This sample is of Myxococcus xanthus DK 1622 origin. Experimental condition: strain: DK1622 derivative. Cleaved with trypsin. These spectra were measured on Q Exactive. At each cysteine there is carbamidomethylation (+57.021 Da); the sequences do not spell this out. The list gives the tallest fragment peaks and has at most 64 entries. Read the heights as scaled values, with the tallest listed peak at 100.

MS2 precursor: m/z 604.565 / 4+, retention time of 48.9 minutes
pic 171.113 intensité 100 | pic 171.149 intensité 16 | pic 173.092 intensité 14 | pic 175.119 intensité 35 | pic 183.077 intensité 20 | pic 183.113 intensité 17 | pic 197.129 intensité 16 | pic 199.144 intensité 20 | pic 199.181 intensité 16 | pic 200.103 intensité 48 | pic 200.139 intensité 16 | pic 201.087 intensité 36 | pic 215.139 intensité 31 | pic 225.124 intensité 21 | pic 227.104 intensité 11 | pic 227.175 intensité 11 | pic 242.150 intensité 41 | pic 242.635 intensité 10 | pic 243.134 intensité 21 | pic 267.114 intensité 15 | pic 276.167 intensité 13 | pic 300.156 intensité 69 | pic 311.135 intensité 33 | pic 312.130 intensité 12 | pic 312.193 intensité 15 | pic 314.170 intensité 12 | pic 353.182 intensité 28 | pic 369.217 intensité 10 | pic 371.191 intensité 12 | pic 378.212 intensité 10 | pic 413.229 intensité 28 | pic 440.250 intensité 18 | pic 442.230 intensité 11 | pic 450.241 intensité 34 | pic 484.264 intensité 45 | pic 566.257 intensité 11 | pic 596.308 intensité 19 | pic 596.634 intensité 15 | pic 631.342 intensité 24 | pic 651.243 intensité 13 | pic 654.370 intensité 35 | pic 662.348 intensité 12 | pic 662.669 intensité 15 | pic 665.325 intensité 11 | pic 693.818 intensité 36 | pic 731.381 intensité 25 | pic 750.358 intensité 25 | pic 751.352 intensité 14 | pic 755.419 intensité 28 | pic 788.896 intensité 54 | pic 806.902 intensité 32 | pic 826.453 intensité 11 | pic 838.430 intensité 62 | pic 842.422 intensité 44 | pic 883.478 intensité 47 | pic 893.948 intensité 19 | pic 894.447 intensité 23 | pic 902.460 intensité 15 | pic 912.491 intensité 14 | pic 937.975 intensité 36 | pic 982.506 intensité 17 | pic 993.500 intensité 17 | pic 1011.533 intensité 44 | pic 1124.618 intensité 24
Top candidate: VAELQAQVDAEHLQGATGIAHTR, probability 99%
Modified residues: none
Theoretical neutral mass: 2414.2302 Da
Share of listed intensity explained: 67%
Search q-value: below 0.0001
Taxon: Myxococcus xanthus
Peak identities:
- b2, 171.113
- int. AT, 173.092
- y1, 175.119
- int. AE-H2O, 183.077
- int. QA, 200.103
- int. AE, 201.087
- int. EL-CO, 215.139
- int. EL-H2O, 225.124
- int. LQ, 242.150
- y4^2, 242.635
- int. EL, 243.134
- y2, 276.167
- b3, 300.156
- int. AEL, 314.170
- int. ELQ-H2O, 353.182
- int. ELQ, 371.191
- y7^2, 378.212
- y3, 413.229
- int. AELQ, 442.230
- y4, 484.264
- y12^2, 631.342
- y6, 654.370
- y14^2, 731.381
- y7, 755.419
- y15^2, 788.896
- y8, 826.453
- y16^2, 838.430
- y9, 883.478
- y17-NH3^2, 893.948
- y17-NH3^2 13C, 894.447
- y17^2, 902.460
- y18^2, 937.975
- b20-NH3^2, 993.500
- y10, 1011.533
- y11, 1124.618